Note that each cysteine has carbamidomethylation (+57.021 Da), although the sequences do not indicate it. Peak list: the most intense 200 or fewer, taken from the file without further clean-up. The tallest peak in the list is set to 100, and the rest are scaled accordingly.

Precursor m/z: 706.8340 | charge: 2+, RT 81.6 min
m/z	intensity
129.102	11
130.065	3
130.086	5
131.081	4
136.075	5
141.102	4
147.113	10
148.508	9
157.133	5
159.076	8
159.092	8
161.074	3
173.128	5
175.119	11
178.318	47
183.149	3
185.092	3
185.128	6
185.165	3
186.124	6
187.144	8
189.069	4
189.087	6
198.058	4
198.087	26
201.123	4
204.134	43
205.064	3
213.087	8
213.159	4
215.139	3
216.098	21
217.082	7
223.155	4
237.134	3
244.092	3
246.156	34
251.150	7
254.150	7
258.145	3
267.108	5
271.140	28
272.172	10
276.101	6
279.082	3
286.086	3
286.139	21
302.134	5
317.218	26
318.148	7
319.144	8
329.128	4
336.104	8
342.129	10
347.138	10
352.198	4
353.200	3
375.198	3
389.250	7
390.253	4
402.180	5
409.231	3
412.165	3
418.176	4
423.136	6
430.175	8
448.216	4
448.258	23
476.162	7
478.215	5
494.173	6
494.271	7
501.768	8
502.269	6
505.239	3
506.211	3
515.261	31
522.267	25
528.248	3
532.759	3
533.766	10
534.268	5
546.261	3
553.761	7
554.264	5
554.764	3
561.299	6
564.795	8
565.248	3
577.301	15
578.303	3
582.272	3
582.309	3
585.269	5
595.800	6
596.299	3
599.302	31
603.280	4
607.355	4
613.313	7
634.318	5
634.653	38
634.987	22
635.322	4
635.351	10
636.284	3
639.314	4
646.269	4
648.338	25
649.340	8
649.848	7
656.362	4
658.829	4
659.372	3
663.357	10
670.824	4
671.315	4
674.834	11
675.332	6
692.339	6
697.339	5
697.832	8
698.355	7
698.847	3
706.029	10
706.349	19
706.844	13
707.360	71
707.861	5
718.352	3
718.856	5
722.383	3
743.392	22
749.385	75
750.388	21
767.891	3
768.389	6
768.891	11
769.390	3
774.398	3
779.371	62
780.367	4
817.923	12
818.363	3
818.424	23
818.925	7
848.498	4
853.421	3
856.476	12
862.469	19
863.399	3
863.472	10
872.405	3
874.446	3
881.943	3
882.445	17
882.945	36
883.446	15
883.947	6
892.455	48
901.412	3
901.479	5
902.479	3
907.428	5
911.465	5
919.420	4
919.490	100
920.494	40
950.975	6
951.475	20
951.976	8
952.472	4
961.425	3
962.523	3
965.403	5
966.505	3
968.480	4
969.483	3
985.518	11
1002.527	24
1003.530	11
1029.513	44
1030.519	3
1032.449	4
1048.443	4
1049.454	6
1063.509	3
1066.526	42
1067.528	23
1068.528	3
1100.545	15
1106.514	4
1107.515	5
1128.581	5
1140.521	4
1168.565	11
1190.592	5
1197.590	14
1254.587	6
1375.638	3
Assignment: ASGMM[+15.9949]GLTAEMLGK (confidence 0.99)
Mods: oxidation on M5
Theoretical neutral mass: 1411.6509 Da
Precursor mass error: +1.8 ppm
Share of listed intensity explained: 37%
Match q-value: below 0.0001
Residues whose order the peaks leave open: none
Interpreted peaks:
mz,ion
129.10,y1-H2O
130.09,y1-NH3
131.08,a2
147.11,y1
159.08,b2
186.12,y2-H2O
198.09,b3-H2O
204.13,y2
216.10,b3
276.10,internal SGM
302.13,internal TAE
317.22,y3
318.15,internal M[+15.9949]GL
319.14,a4
329.13,b4-H2O
336.10,internal GMM[+15.9949]
347.14,b4
375.20,y7^2
423.14,internal SGMM[+15.9949]
430.18,b5-CH4SO
448.26,y4
476.16,b5-H2O
494.17,b5
501.77,y10-CH4SO^2
502.27,y10-CH4SO^2 isotope
533.77,y10^2
534.27,y10^2 isotope
577.30,y5
578.30,y5 isotope
639.31,y13-CH4SO^2
646.27,b7-H2O
648.34,y6
649.34,y6 isotope
671.32,y13^2
674.83,prec-CH4SO^2
675.33,prec-CH4SO^2 isotope
697.83,prec-H2O^2
749.39,y7
750.39,y7 isotope
862.47,y8
863.47,y8 isotope
901.41,b10-CH4SO
901.48,y9-H2O
902.48,y9-H2O isotope
919.49,y9
920.49,y9 isotope
965.40,b10
1002.53,y10-CH4SO
1003.53,y10-CH4SO isotope
1032.45,b11-CH4SO
1066.53,y10
1067.53,y10 isotope
1068.53,y10 2nd isotope
1190.59,y12-CH4SO
1254.59,y12
Likely interfering peptide: DGLVHISMLSDAR/2 at m/z 707.36, with y1 175.12, y2 246.16, b3 286.14, y4 448.22, b5 522.27, y5 561.30, b6 635.35, y6 692.34, b7 722.38, y7 779.37, b8 853.42, y8 892.46, b9 966.51, y9 1029.51, y10 1128.58, b11 1168.57

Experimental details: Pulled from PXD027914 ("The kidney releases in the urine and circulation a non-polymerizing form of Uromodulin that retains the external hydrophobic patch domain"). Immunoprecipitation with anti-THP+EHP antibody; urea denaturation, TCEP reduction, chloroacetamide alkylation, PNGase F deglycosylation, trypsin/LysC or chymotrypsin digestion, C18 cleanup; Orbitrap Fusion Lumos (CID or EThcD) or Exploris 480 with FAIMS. The sample: organism: Homo sapiens; method: Orbitrap Fusion Lumos, trypsin digest, EThcD. The digesting enzyme was trypsin. For these spectra the fragmentation method was HCD.